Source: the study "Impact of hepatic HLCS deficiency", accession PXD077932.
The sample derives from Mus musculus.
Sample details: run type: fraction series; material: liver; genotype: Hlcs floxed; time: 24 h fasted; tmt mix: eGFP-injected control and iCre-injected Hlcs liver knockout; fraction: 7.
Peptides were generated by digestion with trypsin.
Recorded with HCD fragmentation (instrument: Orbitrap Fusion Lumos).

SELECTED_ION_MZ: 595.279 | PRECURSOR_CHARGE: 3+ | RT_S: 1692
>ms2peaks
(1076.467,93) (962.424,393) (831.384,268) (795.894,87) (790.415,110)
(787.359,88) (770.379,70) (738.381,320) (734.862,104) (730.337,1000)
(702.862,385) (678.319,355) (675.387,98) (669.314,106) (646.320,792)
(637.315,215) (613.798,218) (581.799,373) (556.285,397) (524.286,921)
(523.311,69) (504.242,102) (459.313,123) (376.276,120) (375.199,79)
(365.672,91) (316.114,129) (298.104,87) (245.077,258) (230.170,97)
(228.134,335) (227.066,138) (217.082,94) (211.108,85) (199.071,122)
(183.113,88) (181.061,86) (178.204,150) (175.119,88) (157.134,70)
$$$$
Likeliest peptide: EDALEDTRDSEM(ox)K(tmt) - confident
PTMs: oxidation on M12 and a TMT 6/10/11-plex tag on K13 | Intensity explained: 61% | Cleavages seen: 7 of 12 | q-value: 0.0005 | Taxon: Mus musculus | Neutral mass: 1782.815 Da | Stretches of unproven order: E1-D2, T7-E11
Labelled peaks: a2 (217.082), b2-H2O (227.066), intact tag (230.170), b2 (245.077), b3-H2O (298.104), b3 (316.114), y1 (376.276), y2-CH4SO (459.313), y2 (523.311), y7-CH4SO++ (524.286), y7++ (556.285), y8-CH4SO++ (581.799), y8++ (613.798), y9-CH4SO++ (646.320), y9-H2O++ (669.314), y4-CH4SO (675.387), y9++ (678.319), y10-CH4SO++ (702.862), y10++ (734.862), y11-CH4SO++ (738.381), y11++ (770.379), y5-CH4SO (790.415)